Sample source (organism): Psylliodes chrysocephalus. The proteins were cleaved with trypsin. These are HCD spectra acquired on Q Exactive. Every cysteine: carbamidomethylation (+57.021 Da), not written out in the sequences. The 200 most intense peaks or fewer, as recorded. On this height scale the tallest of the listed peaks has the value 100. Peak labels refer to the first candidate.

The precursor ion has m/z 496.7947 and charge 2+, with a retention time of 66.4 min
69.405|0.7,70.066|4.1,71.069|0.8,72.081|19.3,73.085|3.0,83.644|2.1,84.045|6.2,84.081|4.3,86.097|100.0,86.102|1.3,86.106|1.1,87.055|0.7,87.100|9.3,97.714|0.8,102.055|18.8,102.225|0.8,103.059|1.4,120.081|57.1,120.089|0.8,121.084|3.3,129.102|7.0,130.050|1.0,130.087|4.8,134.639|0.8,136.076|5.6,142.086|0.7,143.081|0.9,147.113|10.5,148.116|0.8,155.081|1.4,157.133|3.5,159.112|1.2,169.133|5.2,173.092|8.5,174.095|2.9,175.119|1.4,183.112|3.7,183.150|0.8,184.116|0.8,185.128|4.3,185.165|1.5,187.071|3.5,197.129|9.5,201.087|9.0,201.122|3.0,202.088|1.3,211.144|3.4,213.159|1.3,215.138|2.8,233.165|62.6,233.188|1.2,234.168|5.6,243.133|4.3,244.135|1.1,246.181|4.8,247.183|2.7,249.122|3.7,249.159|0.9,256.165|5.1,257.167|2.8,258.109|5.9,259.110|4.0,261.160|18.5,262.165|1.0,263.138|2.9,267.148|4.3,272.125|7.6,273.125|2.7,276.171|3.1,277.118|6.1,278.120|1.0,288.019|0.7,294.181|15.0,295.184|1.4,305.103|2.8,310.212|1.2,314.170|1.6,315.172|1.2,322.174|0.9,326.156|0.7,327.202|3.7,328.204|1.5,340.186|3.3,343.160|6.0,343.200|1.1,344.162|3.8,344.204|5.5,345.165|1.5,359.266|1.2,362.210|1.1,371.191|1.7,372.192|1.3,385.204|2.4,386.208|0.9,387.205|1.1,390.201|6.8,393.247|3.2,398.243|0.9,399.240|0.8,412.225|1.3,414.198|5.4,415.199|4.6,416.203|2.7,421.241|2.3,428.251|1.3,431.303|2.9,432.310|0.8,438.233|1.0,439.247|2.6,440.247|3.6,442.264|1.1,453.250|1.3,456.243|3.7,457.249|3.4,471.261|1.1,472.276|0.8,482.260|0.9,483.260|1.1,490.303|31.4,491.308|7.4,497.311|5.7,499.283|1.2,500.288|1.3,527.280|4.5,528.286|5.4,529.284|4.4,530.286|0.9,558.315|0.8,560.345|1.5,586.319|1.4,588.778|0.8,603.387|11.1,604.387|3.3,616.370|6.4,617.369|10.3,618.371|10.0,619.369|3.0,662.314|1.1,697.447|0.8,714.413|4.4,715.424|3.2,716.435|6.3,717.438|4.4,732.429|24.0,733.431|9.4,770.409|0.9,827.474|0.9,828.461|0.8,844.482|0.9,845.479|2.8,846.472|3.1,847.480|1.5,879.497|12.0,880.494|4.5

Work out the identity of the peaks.
70.07 [imm. P] | 71.07 [imm. P iso1] | 72.08 [imm. V] | 73.09 [imm. V iso1] | 84.05 [imm. E-H2O] | 84.08 [imm. K-NH3] | 86.10 [imm. L/I] | 102.06 [imm. E] | 103.06 [imm. E iso1] | 120.08 [imm. F] | 121.08 [imm. F iso1] | 129.10 [y1-H2O] | 130.09 [y1-NH3] | 147.11 [y1] | 148.12 [y1 iso1] | 169.13 [PV-CO internal] | 183.15 [LP-CO internal] | 197.13 [PV internal] | 211.14 [LP internal] | 215.14 [EL-CO internal] | 233.17 [a2] | 234.17 [a2 iso1] | 243.13 [EL internal] | 244.14 [EL internal iso1] | 249.12 [FE-CO internal] | 259.11 [FE-H2O internal] | 261.16 [b2] | 262.17 [b2 iso1] | 276.17 [y2-H2O] | 277.12 [FE internal] | 278.12 [FE internal iso1] | 294.18 [y2] | 295.18 [y2 iso1] | 310.21 [LPV internal] | 322.17 [ELP-H2O internal] | 340.19 [ELP internal] | 362.21 [a3] | 390.20 [b3] | 393.25 [y3] | 490.30 [y4] | 491.31 [y4 iso1] | 603.39 [y5] | 604.39 [y5 iso1] | 714.41 [y6-H2O] | 732.43 [y6] | 733.43 [y6 iso1] | 828.46 [b7-H2O] | 846.47 [b7] | 847.48 [b7 iso1] | 879.50 [y7] | 880.49 [y7 iso1]

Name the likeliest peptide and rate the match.
LFELPVFK
Estimated confidence: 0.99
Not ruled out: none found
Another precursor seems to contribute: AEAAIAIEVGEALVK (3+, m/z 495.28): 201.09 [b2] | 246.18 [y2] | 272.13 [b3] | 343.16 [b4] | 359.27 [y3] | 456.24 [b5] | 527.28 [b6] | 616.37 [y6] | 844.48 [y8]